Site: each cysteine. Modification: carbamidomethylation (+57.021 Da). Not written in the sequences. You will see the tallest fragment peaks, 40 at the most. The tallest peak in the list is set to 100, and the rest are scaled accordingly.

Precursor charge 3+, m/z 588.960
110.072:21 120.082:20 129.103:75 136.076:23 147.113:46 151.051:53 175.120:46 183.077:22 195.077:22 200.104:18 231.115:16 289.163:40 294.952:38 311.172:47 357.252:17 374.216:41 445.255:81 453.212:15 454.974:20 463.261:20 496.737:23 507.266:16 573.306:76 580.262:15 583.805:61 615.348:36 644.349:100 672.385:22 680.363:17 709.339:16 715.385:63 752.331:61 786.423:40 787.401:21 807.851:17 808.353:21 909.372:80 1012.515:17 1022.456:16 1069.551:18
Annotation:
- y1 +R, 175.12
- y3 +AQ, 374.22
- y4 +A, 445.26
- y5 +Q, 573.31
- y6 +A, 644.35
- y7 +A, 715.39
- y8 +A, 786.42
- y10 +PE, 1012.52
- y11 +G, 1069.55
- y12++ +P, 583.81
- b2-H2O, 183.08
- b6-H2O, 453.21
- int. AQ, 200.10
Possible identities:
#1 Q(deam)AGVGGAGPGPEAAAQAAQR (75%)
#2 QAGVGGAGPGPEAAAQAAQR at M+1 (25%)

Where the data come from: Origin (species): Homo sapiens. Ion dissociation was performed by HCD.